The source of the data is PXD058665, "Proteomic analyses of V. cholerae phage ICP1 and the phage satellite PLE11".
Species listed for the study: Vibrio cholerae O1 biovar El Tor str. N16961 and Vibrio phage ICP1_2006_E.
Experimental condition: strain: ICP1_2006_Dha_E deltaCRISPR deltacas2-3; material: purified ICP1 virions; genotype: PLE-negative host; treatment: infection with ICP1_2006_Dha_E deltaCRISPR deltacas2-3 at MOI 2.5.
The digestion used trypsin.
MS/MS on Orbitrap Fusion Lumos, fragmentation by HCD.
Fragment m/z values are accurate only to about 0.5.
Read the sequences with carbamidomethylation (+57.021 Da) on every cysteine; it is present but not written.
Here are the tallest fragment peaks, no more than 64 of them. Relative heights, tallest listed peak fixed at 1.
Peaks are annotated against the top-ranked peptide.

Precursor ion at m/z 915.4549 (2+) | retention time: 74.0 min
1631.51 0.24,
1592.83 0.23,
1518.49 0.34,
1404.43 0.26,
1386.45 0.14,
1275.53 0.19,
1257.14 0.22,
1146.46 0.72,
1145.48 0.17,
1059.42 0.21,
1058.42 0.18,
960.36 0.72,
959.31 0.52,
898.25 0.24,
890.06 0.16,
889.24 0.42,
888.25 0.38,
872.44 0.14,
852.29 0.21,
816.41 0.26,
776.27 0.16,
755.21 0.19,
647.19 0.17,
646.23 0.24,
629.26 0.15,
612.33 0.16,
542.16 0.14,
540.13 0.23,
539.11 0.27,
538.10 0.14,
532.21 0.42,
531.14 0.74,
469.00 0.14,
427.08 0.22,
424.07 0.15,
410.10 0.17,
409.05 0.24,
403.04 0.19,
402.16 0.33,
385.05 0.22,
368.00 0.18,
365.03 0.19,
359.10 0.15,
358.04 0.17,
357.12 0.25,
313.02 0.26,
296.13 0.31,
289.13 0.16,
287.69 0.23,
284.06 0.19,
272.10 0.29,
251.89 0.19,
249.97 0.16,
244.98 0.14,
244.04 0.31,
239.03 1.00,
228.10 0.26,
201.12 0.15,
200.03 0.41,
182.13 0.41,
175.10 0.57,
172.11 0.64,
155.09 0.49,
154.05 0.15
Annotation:
a2	172.11
y1	175.10
b2-H2O	182.13
b2	200.03
y2-NH3	272.10
y2	289.13
b3-NH3	296.13
b3	313.02
y3-NH3	385.05
y3	402.16
b4-H2O	409.05
b4	427.08
y4	531.14
b5-H2O	538.10
b5-NH3	539.11
y5	646.23
b7-NH3	755.21
y7	888.25
y8	959.31
y9	1058.42
y10	1145.48
y12-NH3	1386.45
Peptide call: QALNEESVALQ(deam)DELNR (0.90)
Chemical formula: C75H124N22O31
Theoretical neutral mass: 1828.8803 Da
Precursor error: +8.2 ppm
Bond coverage: 12 of 15
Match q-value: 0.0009
Source protein: Flagellin A (flaA, P0C6C3)
Residues: 110-125
Order not shown by the fragments: Q1-A2, L10-Q11